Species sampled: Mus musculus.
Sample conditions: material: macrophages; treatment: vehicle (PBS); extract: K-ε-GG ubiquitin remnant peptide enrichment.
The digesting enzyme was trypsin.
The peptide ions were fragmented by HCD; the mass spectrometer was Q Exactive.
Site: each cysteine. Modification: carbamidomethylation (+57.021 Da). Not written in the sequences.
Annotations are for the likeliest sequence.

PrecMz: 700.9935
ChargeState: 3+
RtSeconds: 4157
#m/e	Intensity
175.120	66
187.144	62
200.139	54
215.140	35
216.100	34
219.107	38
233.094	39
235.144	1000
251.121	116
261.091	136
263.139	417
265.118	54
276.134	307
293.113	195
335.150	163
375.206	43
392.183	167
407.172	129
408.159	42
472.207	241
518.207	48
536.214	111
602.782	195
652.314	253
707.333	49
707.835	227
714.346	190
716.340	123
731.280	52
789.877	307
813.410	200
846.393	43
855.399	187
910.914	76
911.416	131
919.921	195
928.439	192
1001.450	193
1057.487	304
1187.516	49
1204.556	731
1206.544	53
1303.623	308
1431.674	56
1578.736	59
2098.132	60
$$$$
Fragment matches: 175.120 y1; 335.150 y2; 472.207 y3; 714.346 y4; 813.410 y5; 928.439 y6; 1057.487 y7; 1204.556 y8; 602.782 y8++; 1303.623 y9; 652.314 y9++; 1431.674 y10; 716.340 y10++; 1578.736 y11; 789.877 y11++; 855.399 y12++; 919.921 y13++; 1001.450 y14++; 263.139 b2; 392.183 b3; 911.416 y6-NH3; 1187.516 y8-NH3; 707.333 y10-H2O++; 707.835 y10-NH3++; 846.393 y12-H2O++; 910.914 y13-H2O++; 235.144 a2; 233.094 internal EM-CO; 261.091 internal EM; 265.118 internal YE-CO; 276.134 internal FQ; 293.113 internal YE; 375.206 internal FQV; 407.172 internal MFQ; 408.159 internal EMF; 536.214 internal EMFQ
Best match: VYEMFQVFEDVK[GG]HCR
Certainty: confident
Precursor mass error: +1.4 ppm; Explained intensity: 93%; Bonds covered: 14 of 14; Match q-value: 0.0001; Source protein: ATP-binding cassette sub-family D member 1 (Abcd1, P48410); Residues: 419-433; Organism: Mus musculus; Precursor neutral mass: 2099.959 Da; Residues whose order the peaks leave open: none